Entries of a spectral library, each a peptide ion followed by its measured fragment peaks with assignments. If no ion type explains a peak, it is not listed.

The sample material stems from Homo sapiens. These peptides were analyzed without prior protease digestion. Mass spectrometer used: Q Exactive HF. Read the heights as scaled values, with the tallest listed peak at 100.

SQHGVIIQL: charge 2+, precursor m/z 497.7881
<pre>
m/z 72.081 I 7 <immonium V>
m/z 84.045 I 13 <immonium Q-NH3>
m/z 86.097 I 100 <immonium L/I>
m/z 101.071 I 19 <immonium Q>
m/z 110.072 I 5 <immonium H>
m/z 132.102 I 16 <y1>
m/z 242.150 I 25 <y2-H2O>
m/z 243.134 I 13 <y2-NH3>
m/z 260.160 I 5 <y2>
m/z 294.156 I 4 <internal HGV>
m/z 335.146 I 3 <b3-H2O>
m/z 353.158 I 3 <b3>
m/z 407.239 I 6 <internal HGVI>
m/z 410.177 I 7 <b4>
m/z 481.249 I 6 <a5>
m/z 509.246 I 25 <b5>
m/z 594.335 I 5 <a6>
m/z 604.317 I 3 <b6-H2O>
m/z 622.330 I 43 <b6>
m/z 735.415 I 9 <b7>
</pre>
Confidence: 99%

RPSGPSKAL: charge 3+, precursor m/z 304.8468
<pre>
m/z 70.066 I 100 <immonium P>
m/z 84.081 I 10 <immonium K-NH3>
m/z 86.097 I 24 <immonium L/I>
m/z 112.087 I 8 <immonium R-NH3>
m/z 127.087 I 5 <internal GP-CO>
m/z 132.102 I 5 <y1>
m/z 155.081 I 3 <internal GP>
m/z 198.124 I 4 <internal SK-H2O>
m/z 216.134 I 20 <internal SK>
m/z 237.135 I 4 <b2-NH3>
m/z 254.161 I 40 <b2>
m/z 269.161 I 6 <internal SKA-H2O>
m/z 287.172 I 5 <internal SKA>
m/z 313.187 I 6 <internal PSK>
m/z 323.183 I 27 <b3-H2O>
m/z 331.234 I 4 <y3>
m/z 341.193 I 15 <b3>
m/z 370.220 I 31 <a4>
m/z 384.225 I 8 <internal PSKA>
m/z 398.214 I 46 <b4>
m/z 418.266 I 16 <y4>
m/z 515.319 I 21 <y5>
</pre>
Confidence: 99%

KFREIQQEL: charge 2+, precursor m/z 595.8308
<pre>
m/z 84.045 I 47 <immonium E-H2O>
m/z 84.081 I 100 <immonium K-NH3>
m/z 86.097 I 83 <immonium L/I>
m/z 101.071 I 34 <immonium Q>
m/z 102.055 I 18 <immonium E>
m/z 120.081 I 13 <immonium F>
m/z 132.102 I 37 <y1>
m/z 240.098 I 15 <internal QE-H2O>
m/z 243.134 I 42 <y2-H2O>
m/z 257.124 I 5 <internal QQ>
m/z 258.109 I 11 <internal QE>
m/z 261.144 I 5 <y2>
m/z 371.192 I 18 <y3-H2O>
m/z 393.219 I 7 <b6-NH3++>
m/z 401.732 I 4 <b6++>
m/z 432.272 I 9 <b3>
m/z 499.254 I 8 <y4-H2O>
m/z 561.315 I 9 <b4>
m/z 646.404 I 22 <a5>
m/z 657.374 I 8 <b5-NH3>
m/z 674.402 I 35 <b5>
m/z 774.463 I 7 <a6>
m/z 785.438 I 18 <b6-NH3>
m/z 802.460 I 82 <b6>
m/z 902.518 I 16 <a7>
m/z 913.492 I 22 <b7-NH3>
m/z 915.483 I 9 <y7>
m/z 930.520 I 50 <b7>
m/z 1031.567 I 14 <a8>
m/z 1042.539 I 13 <b8-NH3>
m/z 1059.555 I 35 <b8>
m/z 1062.564 I 27 <y8>
m/z 1190.652 I 30 <precursor>
</pre>
Confidence: 99%

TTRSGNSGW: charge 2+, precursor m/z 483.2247
<pre>
m/z 74.061 I 20 <a1>
m/z 159.092 I 63 <immonium W>
m/z 175.108 I 10 <a2>
m/z 203.103 I 5 <b2>
m/z 205.097 I 100 <y1>
m/z 244.109 I 6 <y2-H2O>
m/z 262.119 I 41 <y2>
m/z 359.205 I 8 <b3>
m/z 617.301 I 24 <b6>
m/z 676.335 I 8 <a7>
m/z 704.332 I 28 <b7>
m/z 733.361 I 14 <a8>
m/z 744.327 I 8 <b8-NH3>
m/z 761.355 I 83 <b8>
</pre>
Confidence: 99%

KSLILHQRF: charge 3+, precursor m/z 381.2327
<pre>
m/z 84.081 I 100 <immonium K-NH3>
m/z 86.097 I 94 <immonium L/I>
m/z 110.072 I 43 <immonium H>
m/z 120.081 I 64 <immonium F>
m/z 166.087 I 27 <y1>
m/z 173.129 I 12 <internal SL-CO>
m/z 199.181 I 6 <internal LI-CO>
m/z 201.124 I 12 <internal SL>
m/z 227.176 I 3 <internal LI>
m/z 314.208 I 6 <internal SLI>
m/z 322.188 I 3 <y2>
m/z 425.279 I 3 <b4-NH3>
m/z 450.246 I 16 <y3>
m/z 587.305 I 29 <y4>
m/z 700.390 I 24 <y5>
m/z 813.475 I 12 <y6>
m/z 1013.590 I 7 <y8>
</pre>
Confidence: 99%